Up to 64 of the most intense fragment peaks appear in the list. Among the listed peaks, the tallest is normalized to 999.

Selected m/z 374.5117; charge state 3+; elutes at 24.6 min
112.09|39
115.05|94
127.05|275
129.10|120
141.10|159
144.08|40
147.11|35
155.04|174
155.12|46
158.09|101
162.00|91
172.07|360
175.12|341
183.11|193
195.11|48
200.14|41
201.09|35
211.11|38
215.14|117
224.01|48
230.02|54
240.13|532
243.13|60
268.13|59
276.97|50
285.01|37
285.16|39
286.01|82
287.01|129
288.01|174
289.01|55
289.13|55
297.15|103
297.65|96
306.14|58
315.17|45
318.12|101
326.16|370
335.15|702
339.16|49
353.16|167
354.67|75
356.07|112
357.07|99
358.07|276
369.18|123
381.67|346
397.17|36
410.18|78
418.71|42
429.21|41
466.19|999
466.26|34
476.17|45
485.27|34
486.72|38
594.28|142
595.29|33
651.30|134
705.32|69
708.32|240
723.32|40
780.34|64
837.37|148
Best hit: GNLEK(gg)MC(cam)R
P(correct): 99%
Modifications: a diglycine remnant of ubiquitin on K5 and carbamidomethylation on C7; Molecular formula: C43H76N16O15S2; Mass error: +1.4 ppm; Backbone bonds with an ion: 6 of 7; Residues the ladder does not order: G1-N2
Labelled peaks:
imm(R-NH3)	112.09
a2	144.08
b2-NH3	155.04
y1-NH3	158.09
b2	172.07
y1	175.12
int. LE-CO	215.14
int. LE	243.13
b3-NH3	268.13
b3	285.16
y2-NH3	318.12
y2	335.15
y4++	354.67
b4-NH3	397.17
y5-H2O++	410.18
y3	466.19
int. LEK(gg)	485.27
y4	708.32
y5	837.37

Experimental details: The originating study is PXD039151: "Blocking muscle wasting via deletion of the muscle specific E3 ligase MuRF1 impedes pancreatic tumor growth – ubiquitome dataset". The analysed material came from Mus musculus. Digestion protease: trypsin. Fragmentation by HCD; spectra measured on Orbitrap Fusion Lumos.